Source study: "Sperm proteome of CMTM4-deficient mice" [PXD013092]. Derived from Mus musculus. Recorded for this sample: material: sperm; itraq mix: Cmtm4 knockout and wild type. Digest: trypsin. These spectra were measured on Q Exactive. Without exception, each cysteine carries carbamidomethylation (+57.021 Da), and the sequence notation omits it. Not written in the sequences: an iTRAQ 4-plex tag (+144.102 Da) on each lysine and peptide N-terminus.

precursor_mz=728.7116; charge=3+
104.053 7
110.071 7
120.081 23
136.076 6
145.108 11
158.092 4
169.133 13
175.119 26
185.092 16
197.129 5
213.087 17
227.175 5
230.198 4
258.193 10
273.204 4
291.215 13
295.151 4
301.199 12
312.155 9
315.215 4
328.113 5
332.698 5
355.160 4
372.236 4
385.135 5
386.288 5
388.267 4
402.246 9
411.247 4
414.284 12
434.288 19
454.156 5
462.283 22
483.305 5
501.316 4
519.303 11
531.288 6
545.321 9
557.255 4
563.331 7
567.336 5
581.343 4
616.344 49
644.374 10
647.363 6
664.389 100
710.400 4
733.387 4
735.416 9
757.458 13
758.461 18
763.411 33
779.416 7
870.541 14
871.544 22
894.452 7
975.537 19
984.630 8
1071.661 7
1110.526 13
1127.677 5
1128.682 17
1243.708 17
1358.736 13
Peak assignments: y1 (175.12), y3 (411.25), y5 (567.34), y6 (664.39), y6 2+ (332.70), y7 (779.42), y9 (975.54), b2 (301.20), b3 (414.28), b4 (501.32), b5 (616.34), b6 (763.41), b7 (894.45), b9 (1110.53), y1-NH3 (158.09), y2-NH3 (295.15), y6-NH3 (647.36), b4-H2O (483.31), a2 (273.20), a3 (386.29), a6 (735.42), internal-VP-CO (169.13), internal-DP-CO (185.09), internal-VP (197.13), internal-DP (213.09), internal-DVP (312.16), immonium M (104.05), immonium H (110.07), immonium F (120.08), cleaved tag (145.11)
Candidate sequences: {"GVLSDFMTDVPVDPGVVHR": "99%"}
Theoretical neutral mass: 2183.1167 Da; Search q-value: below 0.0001; Protein's organism: Mus musculus; Observed mass: 2183.113 Da; Residues the ladder does not order: G1-V2, T8-D9, P11-V12, G15-V16, V17-H18